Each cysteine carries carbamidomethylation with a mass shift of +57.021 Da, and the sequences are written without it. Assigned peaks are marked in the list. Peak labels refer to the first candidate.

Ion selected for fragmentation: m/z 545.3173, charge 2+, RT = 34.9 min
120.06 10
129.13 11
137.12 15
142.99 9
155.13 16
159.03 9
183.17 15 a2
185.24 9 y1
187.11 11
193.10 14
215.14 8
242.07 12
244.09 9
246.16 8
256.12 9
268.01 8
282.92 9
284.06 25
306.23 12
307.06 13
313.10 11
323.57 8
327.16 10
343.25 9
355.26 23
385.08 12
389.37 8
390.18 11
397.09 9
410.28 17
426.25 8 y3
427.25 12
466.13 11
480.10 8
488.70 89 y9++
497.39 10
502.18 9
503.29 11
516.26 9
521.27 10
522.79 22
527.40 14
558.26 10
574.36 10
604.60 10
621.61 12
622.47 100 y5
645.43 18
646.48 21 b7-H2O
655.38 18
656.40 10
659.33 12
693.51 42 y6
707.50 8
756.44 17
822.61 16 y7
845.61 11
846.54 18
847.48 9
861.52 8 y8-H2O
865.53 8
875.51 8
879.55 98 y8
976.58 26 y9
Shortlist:
1. LPGEAPVIQR(+10.01): confident
Mods: a heavy SILAC label on R10
Elemental formula: C42[13C]6H82N10[15N]4O14
Precursor mass error: -1.6 ppm
Matched intensity: 41%
Bond coverage: 7 of 9
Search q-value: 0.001
Species: Homo sapiens
Observed mass: 1088.620 Da

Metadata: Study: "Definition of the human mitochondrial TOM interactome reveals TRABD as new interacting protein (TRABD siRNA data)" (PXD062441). Sample organism: Homo sapiens. The sample: strain: HEK293 Flp-In T-REx; material: whole cell lysate; medium: SILAC DMEM high glucose with 10% dialyzed FBS; time: 72 h after siRNA transfection; silac mix: TRABD siRNA versus non-targeting siRNA. Digest: trypsin. Fragmentation was carried out by HCD, with Orbitrap Ascend as the instrument. Expect fragment mass errors of up to 0.5 m/z.